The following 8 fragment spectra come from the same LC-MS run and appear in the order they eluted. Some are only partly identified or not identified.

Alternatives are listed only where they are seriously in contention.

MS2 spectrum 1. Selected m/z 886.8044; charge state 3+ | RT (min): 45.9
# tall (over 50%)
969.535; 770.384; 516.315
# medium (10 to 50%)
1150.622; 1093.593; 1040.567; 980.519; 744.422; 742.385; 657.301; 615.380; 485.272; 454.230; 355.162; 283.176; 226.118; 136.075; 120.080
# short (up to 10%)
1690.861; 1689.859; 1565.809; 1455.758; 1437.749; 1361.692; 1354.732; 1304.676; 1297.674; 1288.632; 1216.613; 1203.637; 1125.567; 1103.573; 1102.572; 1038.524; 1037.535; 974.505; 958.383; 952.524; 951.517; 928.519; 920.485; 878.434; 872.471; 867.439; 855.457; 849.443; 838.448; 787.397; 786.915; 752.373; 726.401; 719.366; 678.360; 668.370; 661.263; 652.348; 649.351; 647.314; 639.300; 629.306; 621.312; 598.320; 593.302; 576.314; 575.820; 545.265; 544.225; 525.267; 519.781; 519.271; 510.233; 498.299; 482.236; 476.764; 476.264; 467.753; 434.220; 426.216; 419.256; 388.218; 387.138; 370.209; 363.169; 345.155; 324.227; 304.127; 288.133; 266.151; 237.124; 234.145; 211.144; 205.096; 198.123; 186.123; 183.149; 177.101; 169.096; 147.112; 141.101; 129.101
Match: LSDGHFIPILGFGTYAPQEVPK[Carbamidomethyl]SK [90%]
Mass error: +2.3 ppm; Backbone bonds with an ion: 19 of 23
Fragment assignments:
immonium F 120.080
y1-H2O+ 129.101
immonium Y 136.075
internal AP-CO 141.101
y1+ 147.112
internal AP 169.096
internal GF-CO 177.101
internal IP-CO 183.149
internal PQ-CO 198.123
internal GF 205.096
internal IP 211.144
internal PQ 226.118
y2+ 234.145
internal PK[Carbamidomethyl] 283.176
internal IPI 324.227
b4-H2O+ 355.162
internal PK[Carbamidomethyl]S 370.209
y3+ 419.256
b8++ 434.220
internal PQEV 454.230
y8-H2O++ 476.264
y8-NH3++ 476.764
a5+ 482.236
y8++ 485.272
y4-H2O+ 498.299
b5+ 510.233
y4+ 516.315
b11++ 575.820
y5+ 615.380
a6+ 629.306
b6-H2O+ 639.300
b12++ 649.351
b6+ 657.301
b14-H2O++ 719.366
y6-H2O+ 726.401
a7+ 742.385
y6+ 744.422
b7-H2O+ 752.373
b7+ 770.384
y7-NH3+ 855.457
b8+ 867.439
y7+ 872.471
y8-H2O+ 951.517
y8-NH3+ 952.524
y8+ 969.535
b9+ 980.519
y9+ 1040.567
b10+ 1093.593
b11+ 1150.622
y10+ 1203.637
b12+ 1297.674
y11+ 1304.676
b13+ 1354.732
y12+ 1361.692
b14-H2O+ 1437.749
b14+ 1455.758
y14+ 1565.809
b16+ 1689.859
b16+ iso1 1690.861

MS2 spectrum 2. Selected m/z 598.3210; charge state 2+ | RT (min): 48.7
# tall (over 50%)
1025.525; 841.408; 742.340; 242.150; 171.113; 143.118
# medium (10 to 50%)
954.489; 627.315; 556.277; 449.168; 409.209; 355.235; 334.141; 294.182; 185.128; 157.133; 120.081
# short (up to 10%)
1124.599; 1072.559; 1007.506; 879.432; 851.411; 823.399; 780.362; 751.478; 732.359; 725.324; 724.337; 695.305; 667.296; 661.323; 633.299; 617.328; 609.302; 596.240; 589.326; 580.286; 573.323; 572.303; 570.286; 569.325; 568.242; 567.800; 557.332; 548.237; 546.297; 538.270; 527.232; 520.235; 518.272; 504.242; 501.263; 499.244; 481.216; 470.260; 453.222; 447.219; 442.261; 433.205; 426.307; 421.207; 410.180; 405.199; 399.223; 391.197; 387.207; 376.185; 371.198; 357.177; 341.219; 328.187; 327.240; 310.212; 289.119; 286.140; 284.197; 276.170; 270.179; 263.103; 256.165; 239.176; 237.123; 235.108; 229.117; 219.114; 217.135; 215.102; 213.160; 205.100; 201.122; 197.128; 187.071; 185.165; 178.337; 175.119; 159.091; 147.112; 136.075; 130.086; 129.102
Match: AVALVDAFDFK [99%]
Mass error: -0.9 ppm; Backbone bonds with an ion: 10 of 10
Fragment assignments:
immonium F 120.081
y1-H2O+ 129.102
y1-NH3+ 130.086
a2+ 143.118
y1+ 147.112
internal AL-CO 157.133
b2+ 171.113
internal AL 185.128
internal LV-CO 185.165
internal DA 187.071
internal LV 213.160
internal VD 215.102
internal AF 219.114
internal FD-CO 235.108
b3+ 242.150
internal FD 263.103
y2-H2O+ 276.170
internal VAL 284.197
internal VDA 286.140
y2+ 294.182
a4+ 327.240
internal LVD 328.187
internal DAF 334.141
b4+ 355.235
y3-H2O+ 391.197
internal ALVD 399.223
y3+ 409.209
y7++ 421.207
internal VDAF 433.205
internal DAFD 449.168
y4-H2O+ 538.270
y4+ 556.277
b6+ 569.325
y5-H2O+ 609.302
y5+ 627.315
y6-H2O+ 724.337
y6-NH3+ 725.324
y6+ 742.340
y7-H2O+ 823.399
y7+ 841.408
y8+ 954.489
y9-H2O+ 1007.506
y9+ 1025.525
y10+ 1124.599

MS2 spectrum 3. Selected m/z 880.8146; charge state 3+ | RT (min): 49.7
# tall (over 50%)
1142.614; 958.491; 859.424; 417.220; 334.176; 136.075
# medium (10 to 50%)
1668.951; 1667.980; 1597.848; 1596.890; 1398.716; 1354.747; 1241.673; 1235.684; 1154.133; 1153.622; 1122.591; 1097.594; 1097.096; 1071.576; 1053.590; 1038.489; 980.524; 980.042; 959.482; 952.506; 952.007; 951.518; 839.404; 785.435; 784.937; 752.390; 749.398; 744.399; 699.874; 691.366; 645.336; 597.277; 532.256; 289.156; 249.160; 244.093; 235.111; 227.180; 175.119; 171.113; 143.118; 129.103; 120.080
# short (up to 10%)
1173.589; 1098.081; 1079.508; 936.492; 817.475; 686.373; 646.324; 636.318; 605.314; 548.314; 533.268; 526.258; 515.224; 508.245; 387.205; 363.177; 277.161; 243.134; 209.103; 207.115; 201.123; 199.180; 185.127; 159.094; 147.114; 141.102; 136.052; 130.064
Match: VAYISFGPHAGK[Carboxymethyl]LVAIVDVIDQNR [35%]
Fragment assignments:
immonium F 120.080
immonium Y 136.075
a2+ 143.118
b2+ 171.113
y1+ 175.119
internal AI 185.127
internal IS 201.123
internal HA 209.103
internal DQ 244.093
b3+ 334.176
internal GPHA 363.177
y3+ 417.220
y4-NH3+ 515.224
y4+ 532.256
y5+ 645.336
b13-H2O++ 691.366
y6+ 744.399
b15++ 785.435
y7+ 859.424
y17++ 952.007
y17++ iso1 952.506
y8+ 958.491
y18++ 980.524
y9+ 1071.576
y20++ 1097.594
y10+ 1142.614
y21++ 1154.133
y11+ 1241.673
y12+ 1354.747
y15+ 1668.951

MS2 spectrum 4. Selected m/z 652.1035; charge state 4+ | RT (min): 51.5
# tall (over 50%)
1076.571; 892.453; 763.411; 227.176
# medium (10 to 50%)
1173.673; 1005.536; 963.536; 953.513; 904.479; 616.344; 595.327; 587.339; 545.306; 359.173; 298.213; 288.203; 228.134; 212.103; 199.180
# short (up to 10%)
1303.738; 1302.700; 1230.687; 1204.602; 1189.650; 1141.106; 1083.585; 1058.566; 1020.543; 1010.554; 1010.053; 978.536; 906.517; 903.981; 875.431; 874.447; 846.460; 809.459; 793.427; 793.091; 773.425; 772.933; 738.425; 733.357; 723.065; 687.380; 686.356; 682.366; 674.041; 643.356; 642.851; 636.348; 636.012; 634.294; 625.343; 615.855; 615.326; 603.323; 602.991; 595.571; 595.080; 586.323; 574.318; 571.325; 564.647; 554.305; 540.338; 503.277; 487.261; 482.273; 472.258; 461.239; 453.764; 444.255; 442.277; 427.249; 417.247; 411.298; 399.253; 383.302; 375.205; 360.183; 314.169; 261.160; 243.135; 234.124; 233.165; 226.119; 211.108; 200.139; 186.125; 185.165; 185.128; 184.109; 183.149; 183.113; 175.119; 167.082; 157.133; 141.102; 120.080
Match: LNPNFLVDFGK[Carboxymethyl]EPLGPALAHELR [40%]
Fragment assignments:
immonium F 120.080
y1+ 175.119
a2+ 200.139
b2-NH3+ 211.108
internal GPA 226.119
b2+ 228.134
y2+ 288.203
internal PNF 359.173
internal NFL 375.205
y3+ 417.247
y8++ 453.764
internal PNFL 472.258
y9++ 482.273
y4+ 554.305
internal PNFLV 571.325
y11++ 587.339
y16+++ 603.323
y5+ 625.343
y17+++ 636.348
y12-H2O++ 642.851
y12-NH3++ 643.356
y18+++ 674.041
b6-NH3+ 682.366
internal PNFLVD 686.356
y19+++ 723.065
y6+ 738.425
y14++ 773.425
y21+++ 793.427
y7+ 809.459
y16++ 904.479
y8+ 906.517
y9+ 963.536
y18++ 1010.554
y20++ 1141.106
y11+ 1173.673
y21++ 1189.650
y12+ 1302.700

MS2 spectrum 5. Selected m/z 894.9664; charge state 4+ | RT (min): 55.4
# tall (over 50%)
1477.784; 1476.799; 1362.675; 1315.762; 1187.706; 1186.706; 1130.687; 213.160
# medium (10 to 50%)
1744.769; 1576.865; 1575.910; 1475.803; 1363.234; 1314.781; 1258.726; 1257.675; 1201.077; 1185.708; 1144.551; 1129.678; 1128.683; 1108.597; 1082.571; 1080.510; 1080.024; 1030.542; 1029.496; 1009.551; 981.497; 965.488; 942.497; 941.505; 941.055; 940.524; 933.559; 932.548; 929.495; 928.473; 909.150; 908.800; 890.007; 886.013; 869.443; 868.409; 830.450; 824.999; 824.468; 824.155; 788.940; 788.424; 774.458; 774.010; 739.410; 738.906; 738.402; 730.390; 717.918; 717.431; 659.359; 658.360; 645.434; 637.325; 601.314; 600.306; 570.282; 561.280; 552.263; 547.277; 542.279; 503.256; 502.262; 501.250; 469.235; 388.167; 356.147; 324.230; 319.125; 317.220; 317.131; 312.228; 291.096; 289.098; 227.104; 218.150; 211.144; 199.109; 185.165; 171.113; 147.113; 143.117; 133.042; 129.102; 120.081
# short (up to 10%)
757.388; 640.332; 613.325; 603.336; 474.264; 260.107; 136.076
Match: GLLPEELTPLILETQK[Carbamidomethyl]QFSYTHIC[Carbamidomethyl]AGASAFGK [30%]; GLLPEELTPLILETQKQFSYTH[Carbamidomethyl]IC[Carbamidomethyl]AGASAFGK [5%]
Same sequence; the site is what is uncertain.
Fragment assignments (first sequence):
immonium F 120.081
y1-H2O+ 129.102
immonium C(cam) 133.042
immonium Y 136.076
a2+ 143.117
y1+ 147.113
b2+ 171.113
y7+ 637.325
y9+ 868.409
y24+++ 908.800
y25+++ 942.497
y10+ 981.497
y18++ 1029.496
y19++ 1080.024
y20++ 1144.551
y21++ 1201.077
y24++ 1362.675

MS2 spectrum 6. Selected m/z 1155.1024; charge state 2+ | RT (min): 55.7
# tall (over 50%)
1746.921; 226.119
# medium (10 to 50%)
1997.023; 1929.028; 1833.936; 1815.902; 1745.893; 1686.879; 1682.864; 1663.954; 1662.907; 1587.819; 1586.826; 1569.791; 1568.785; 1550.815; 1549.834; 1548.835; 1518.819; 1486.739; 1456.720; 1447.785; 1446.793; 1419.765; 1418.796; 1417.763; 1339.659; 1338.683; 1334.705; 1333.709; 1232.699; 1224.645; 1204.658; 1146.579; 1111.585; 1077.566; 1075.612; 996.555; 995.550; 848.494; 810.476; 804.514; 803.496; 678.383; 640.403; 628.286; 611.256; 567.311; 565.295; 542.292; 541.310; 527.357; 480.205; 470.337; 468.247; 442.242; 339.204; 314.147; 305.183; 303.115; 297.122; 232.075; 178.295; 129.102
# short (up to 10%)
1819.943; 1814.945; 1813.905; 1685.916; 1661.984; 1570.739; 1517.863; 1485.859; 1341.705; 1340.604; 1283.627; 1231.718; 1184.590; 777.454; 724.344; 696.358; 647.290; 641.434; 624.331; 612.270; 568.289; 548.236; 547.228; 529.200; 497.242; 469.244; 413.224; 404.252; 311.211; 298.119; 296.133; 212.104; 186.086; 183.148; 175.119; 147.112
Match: AC[Carbamidomethyl]ASTGVIMSVN[Deamidated]NSLYLGPILK [45%]; AC[Carbamidomethyl]ASTGVIMSVNN[Deamidated]SLYLGPILK [40%]
Same sequence; the site is what is uncertain.
Fragment assignments (first sequence):
y1-H2O+ 129.102
y1+ 147.112
b2+ 232.075
b3+ 303.115
y4+ 470.337
y5+ 527.357
b7+ 647.290
y7+ 803.496
y19-NH3++ 995.550
parent-NH3++ 1146.579
y11+ 1232.699
y13+ 1418.796
y14+ 1549.834
y15+ 1662.907

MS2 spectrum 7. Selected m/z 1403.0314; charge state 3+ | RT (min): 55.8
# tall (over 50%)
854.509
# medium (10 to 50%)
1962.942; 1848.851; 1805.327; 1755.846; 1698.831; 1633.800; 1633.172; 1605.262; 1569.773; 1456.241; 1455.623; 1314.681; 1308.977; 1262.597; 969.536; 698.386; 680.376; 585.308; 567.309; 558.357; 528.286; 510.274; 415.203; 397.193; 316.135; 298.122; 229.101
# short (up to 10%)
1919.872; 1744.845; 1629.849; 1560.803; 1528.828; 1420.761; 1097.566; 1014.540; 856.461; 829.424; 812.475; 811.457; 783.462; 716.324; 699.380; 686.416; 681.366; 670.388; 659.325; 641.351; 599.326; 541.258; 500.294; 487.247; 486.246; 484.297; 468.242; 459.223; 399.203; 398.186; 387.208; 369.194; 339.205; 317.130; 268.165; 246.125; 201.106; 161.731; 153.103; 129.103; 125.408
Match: LGIPMSVLMGAN[Deamidated]IASEVAEEKFC[Carbamidomethyl]ETTIGC[Carbamidomethyl]KDPAQGQLLK [85%]
Mass error: +0.1 ppm; Backbone bonds with an ion: 11 of 38
Fragment assignments:
y1-H2O+ 129.103
b2-H2O+ 153.103
internal GIP 268.165
internal PMS-H2O 298.122
internal PMS 316.135
internal GIPM 399.203
internal PMSV 415.203
internal PMSVL 528.286
y5+ 558.357
b6+ 599.326
internal PMSVLM 659.325
b7-H2O+ 680.376
y6+ 686.416
b7+ 698.386
y8+ 854.509
y9+ 969.536
y19++ 1097.566
y12+ 1314.681
y14+ 1528.828
y15+ 1629.849
y31++ 1698.831

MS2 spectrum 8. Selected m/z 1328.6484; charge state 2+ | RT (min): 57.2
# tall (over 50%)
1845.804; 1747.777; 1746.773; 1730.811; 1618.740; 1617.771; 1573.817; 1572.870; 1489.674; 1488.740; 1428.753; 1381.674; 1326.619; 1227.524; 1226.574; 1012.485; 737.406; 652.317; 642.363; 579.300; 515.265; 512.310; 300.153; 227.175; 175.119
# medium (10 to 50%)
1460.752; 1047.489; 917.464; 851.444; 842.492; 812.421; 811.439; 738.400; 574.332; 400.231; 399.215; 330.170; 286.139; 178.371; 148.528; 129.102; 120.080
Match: no confident match

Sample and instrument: Derived from Mus musculus. The sample: material: liver; extract: carbamyl-lysine peptide immunoenrichment. Digestion protease: trypsin. The spectra come from Orbitrap Fusion Lumos, and fragmentation was by HCD.